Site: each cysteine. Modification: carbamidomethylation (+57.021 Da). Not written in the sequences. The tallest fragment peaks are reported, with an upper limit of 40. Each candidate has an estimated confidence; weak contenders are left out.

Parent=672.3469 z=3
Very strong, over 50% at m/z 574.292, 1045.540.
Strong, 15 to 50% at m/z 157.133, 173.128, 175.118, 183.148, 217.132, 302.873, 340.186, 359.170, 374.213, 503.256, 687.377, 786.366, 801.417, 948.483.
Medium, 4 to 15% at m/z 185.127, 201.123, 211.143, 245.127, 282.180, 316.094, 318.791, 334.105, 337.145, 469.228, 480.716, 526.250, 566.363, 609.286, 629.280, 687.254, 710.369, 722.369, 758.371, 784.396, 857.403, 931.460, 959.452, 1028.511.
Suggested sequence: IAPLEEGM[Oxidation]LPFNLAEAQR (confidence 99%)
Modified residues: oxidation on M8
Elemental formula: C89H143N23O28S
Calculated monoisotopic mass: 2014.0194 Da
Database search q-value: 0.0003
From protein: Electrogenic aspartate/glutamate antiporter SLC25A13, mitochondrial (Slc25a13, Q9QXX4)
Protein's organism: Mus musculus
Order not shown by the fragments: I1-A2, L4-G7, A16-Q17
Ions assigned: a2 157.133, y1 175.118, int. PL-CO 183.148, b2 185.127, int. PL 211.143, int. PF-CO 217.132, int. PF 245.127, b3 282.180, int. EGM[Oxidation]-H2O 316.094, int. EGM[Oxidation] 334.105, int. PLE 340.186, int. PFN 359.170, y3 374.213, int. PLEE 469.228, y4 503.256, int. PLEEG 526.250, y5 574.292, y6 687.377, b7 710.369, y7-NH3 784.396, y7 801.417, b8 857.403, y8-NH3 931.460, y8 948.483, y9-NH3 1028.511, y9 1045.540

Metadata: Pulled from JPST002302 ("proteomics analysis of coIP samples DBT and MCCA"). The material is from Mus musculus. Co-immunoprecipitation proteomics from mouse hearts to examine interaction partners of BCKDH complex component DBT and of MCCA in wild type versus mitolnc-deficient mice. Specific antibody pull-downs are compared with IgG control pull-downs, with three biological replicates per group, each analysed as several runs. Recorded for this sample: treatment: anti-DBT antibody pull-down. Peptides were produced with trypsin as the protease. Acquisition details: instrument Q Exactive, fragmentation HCD.